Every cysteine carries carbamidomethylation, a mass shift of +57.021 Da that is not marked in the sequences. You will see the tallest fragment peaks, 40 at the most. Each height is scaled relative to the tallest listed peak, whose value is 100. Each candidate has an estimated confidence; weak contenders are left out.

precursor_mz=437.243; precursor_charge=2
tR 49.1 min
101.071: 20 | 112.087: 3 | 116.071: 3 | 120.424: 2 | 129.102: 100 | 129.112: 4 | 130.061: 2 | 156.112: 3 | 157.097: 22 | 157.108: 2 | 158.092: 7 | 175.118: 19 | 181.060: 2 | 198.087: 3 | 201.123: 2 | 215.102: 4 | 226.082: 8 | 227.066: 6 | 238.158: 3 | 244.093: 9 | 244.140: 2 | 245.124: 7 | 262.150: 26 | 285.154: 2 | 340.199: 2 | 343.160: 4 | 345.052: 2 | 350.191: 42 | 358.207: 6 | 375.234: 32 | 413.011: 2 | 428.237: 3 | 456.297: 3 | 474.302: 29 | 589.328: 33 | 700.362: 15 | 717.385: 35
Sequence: GVQDVLSR (prob. 0.99)
Mods: none; Chemical formula: C36H64N12O13; Theoretical neutral mass: 872.4716 Da; Backbone bonds with an ion: 6 of 7; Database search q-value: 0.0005; Source protein: Fructose-bisphosphate aldolase (DASC09_045880, A0AAV5QQR6)
Ions assigned:
- 175.118: y1
- 262.150: y2
- 375.234: y3
- 474.302: y4
- 589.328: y5
- 717.385: y6
- 157.097: b2
- 285.154: b3
- 157.108: y1-H2O
- 158.092: y1-NH3
- 244.140: y2-H2O
- 245.124: y2-NH3
- 358.207: y3-NH3
- 700.362: y6-NH3
- 350.191: y6-H2O++
- 129.102: a2
- 428.237: parent-H2O++
- 201.123: int LS
- 215.102: int DV
- 244.093: int QD
- 343.160: int VQD
- 101.071: imm. Q
- 112.087: imm. R-NH3
- 129.112: imm. R

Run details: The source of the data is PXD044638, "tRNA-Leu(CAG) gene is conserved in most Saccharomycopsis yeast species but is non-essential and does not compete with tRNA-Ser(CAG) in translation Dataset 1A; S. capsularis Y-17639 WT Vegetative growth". The sample was sourced from Saccharomycopsis capsularis. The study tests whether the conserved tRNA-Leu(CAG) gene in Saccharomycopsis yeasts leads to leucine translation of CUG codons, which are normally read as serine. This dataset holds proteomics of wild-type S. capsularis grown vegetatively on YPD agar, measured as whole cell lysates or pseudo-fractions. Recorded for this sample: strain: NRRL Y-17639; genotype: wild type; material: cells; medium: YPD agar; time: vegetative growth, 3 days. Protease for the digest: trypsin. Which instrument and fragmentation? Q Exactive and HCD.